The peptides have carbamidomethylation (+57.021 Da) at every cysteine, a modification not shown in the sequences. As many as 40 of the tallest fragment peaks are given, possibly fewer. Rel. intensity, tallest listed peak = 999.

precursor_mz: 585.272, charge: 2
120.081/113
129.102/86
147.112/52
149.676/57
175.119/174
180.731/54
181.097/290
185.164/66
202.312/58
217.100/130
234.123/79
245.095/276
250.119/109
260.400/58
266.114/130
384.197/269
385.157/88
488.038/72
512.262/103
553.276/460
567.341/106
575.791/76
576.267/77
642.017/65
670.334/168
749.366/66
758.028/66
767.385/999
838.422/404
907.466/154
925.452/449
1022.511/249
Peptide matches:
1) M[Oxidation]PSAPSNFFR (prob. 0.99)
Mods: oxidation on M1; Molecular formula: C52H76N14O15S; Calculated mass: 1168.5335 Da; Bonds covered: 6 of 9; Precursor neutral mass: 1168.529 Da; Stretches of unproven order: S6-F9
Annotation: 120.081 -> imm. F, 175.119 -> y1, 181.097 -> b2-CH4SO, 217.100 -> a2, 245.095 -> b2, 384.197 -> y6 2+, 385.157 -> b4-H2O, 553.276 -> precursor-CH4SO 2+, 576.267 -> precursor-H2O 2+, 670.334 -> y5, 749.366 -> y6-H2O, 767.385 -> y6, 838.422 -> y7, 925.452 -> y8, 1022.511 -> y9

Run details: The origin of the sample is Arabidopsis thaliana. Proteolysis was carried out with trypsin. MS/MS on Orbitrap Fusion Lumos, fragmentation by HCD.